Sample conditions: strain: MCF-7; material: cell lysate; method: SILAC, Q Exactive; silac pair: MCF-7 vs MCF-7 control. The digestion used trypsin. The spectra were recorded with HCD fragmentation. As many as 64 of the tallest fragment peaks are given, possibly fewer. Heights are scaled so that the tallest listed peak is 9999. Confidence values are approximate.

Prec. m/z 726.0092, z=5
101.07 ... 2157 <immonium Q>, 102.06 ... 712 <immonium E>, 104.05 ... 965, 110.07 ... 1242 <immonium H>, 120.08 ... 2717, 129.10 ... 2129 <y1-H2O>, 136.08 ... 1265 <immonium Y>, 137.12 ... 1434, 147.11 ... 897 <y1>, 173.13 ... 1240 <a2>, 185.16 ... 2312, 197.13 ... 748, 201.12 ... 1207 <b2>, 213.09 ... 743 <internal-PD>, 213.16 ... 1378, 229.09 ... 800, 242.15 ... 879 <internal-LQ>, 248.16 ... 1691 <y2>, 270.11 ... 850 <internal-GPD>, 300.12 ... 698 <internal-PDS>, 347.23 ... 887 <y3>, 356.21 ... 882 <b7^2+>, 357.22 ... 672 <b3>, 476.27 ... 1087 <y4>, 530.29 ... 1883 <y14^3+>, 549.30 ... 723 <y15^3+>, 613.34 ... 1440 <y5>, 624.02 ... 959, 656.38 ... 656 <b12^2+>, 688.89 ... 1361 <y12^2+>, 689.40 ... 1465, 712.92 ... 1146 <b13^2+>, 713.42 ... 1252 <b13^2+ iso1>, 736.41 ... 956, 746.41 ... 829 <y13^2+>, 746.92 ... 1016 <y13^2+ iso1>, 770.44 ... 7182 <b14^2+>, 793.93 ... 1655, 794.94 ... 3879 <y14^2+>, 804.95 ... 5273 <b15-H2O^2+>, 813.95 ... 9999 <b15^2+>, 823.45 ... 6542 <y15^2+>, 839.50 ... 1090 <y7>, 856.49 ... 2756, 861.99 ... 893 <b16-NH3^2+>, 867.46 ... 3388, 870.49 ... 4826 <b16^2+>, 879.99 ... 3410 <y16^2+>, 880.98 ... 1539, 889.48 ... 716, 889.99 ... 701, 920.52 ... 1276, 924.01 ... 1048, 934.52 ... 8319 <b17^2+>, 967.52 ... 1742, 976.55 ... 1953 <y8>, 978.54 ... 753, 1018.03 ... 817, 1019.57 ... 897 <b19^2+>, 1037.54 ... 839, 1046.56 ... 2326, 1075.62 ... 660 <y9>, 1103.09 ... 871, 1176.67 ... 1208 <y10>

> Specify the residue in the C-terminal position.
Lysine (K).

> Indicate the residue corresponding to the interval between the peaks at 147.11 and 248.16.
Subtraction gives 101.05, which matches the residue mass of threonine (T) (101.05).

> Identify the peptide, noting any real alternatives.
SIRPGLSPYRALLDSLQLGPDSLTVHLIHEVTK
Chance of being right: 0.99

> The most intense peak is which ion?
The peak at m/z 813.95 comes from b15^2+, that is, the first 15 residues (SIRPGLSPYRALLDS), charge 2+.

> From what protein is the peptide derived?
Neutral alpha-glucosidase AB (GANAB, Q14697), residues 52 to 84.

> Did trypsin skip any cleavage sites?
It contains 1, located after R10.